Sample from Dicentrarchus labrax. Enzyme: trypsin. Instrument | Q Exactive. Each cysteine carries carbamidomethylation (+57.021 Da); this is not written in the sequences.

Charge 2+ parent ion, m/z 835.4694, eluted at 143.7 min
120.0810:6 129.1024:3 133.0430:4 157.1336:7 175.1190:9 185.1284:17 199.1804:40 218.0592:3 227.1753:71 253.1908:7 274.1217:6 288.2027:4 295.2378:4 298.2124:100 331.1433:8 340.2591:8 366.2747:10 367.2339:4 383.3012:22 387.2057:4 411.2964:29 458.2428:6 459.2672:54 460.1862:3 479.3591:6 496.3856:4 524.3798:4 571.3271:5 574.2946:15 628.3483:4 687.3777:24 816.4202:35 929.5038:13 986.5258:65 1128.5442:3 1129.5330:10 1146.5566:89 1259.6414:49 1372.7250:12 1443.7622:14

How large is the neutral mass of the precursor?
Applying (m/z − 1.00728) × 2 yields 1668.924 Da.

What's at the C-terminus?
Arginine (R)

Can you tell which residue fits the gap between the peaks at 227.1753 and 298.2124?
The residue mass of alanine (A) is 71.0371, which matches the gap of 71.0371.

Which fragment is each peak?
175.12 [y1 +R], 288.20 [y2 +L], 459.27 [y4 +GN], 574.29 [y5 +N(+0.98)], 687.38 [y6 +L], 816.42 [y7 +E], 929.50 [y8 +L], 986.53 [y9 +G], 1146.56 [y10 +C], 1259.64 [y11 +L], 1372.73 [y12 +L], 1443.76 [y13 +A], 227.18 [b2 +LL], 298.21 [b3 +A], 411.30 [b4 +L], 524.38 [b5 +L], 1128.54 [y10-H2O], 1129.53 [y10-NH3], 199.18 [a2], 383.30 [a4], 496.39 [a5], 157.13 [int. LA-CO], 185.13 [int. LA], 218.06 [int. CG], 274.12 [int. LC], 331.14 [int. LCG], 387.21 [int. LLC], 458.24 [int. ALLC], 460.19 [int. CGLE], 133.04 [immonium C(cam)]

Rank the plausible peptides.
* LLALLCGLELN(+0.98)GNLR (confident)

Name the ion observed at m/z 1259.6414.
The peak at m/z 1259.6414 is assigned to y11, which represents the last 11 residues (LCGLELNGNLR), charge 1+.

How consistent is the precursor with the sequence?
The computed m/z is 835.4689; the error is therefore +0.6 ppm.